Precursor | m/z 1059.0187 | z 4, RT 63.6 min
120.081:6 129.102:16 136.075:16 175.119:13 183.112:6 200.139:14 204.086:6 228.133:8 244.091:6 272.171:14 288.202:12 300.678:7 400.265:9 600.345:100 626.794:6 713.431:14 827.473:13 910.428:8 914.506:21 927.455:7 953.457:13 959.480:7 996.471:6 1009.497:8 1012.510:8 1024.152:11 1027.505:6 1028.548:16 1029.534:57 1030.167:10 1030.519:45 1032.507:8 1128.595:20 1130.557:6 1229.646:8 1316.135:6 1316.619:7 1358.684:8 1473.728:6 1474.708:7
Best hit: QVKDNENVVNEYSSELEKHQLYIDETVN[Deamidated]SNIPTNLR
Chance of being right: 0.90
Modified residues: deamidation on N28; Precursor error: -1.2 ppm; Cleavages seen: 13 of 35; Protein: Fibrinogen beta chain (FGB, P02675); Species: Homo sapiens; Observed mass: 4232.046 Da; Order taken from the database: Q1-V2, K3-V8, V9-I23, P32-N34
Interpreted peaks:
120.081 6 none
129.102 16 none
136.075 16 Imm-Y
175.119 13 y1
183.112 6 none
200.139 14 a2
204.086 6 none
228.133 8 b2
244.091 6 int. NE
272.171 14 none
288.202 12 y2
300.678 7 y5++
400.265 9 none
600.345 100 y5
626.794 6 b11-NH3++
713.431 14 y6
827.473 13 y7
910.428 8 b8-NH3
914.506 21 y8
927.455 7 b8
953.457 13 none
959.480 7 none
996.471 6 none
1009.497 8 b9-NH3
1012.510 8 y9-NH3
1024.152 11 none
1027.505 6 none
1028.548 16 none
1029.534 57 y9
1030.167 10 none
1030.519 45 none
1032.507 8 none
1128.595 20 y10
1130.557 6 none
1229.646 8 y11
1316.135 6 none
1316.619 7 none
1358.684 8 y12
1473.728 6 y13
1474.708 7 none

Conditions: Taxon: Homo sapiens. Recorded for this sample: material: ejaculated spermatozoa. The protein sample was treated with trypsin for digestion. The peptide ions were fragmented by HCD.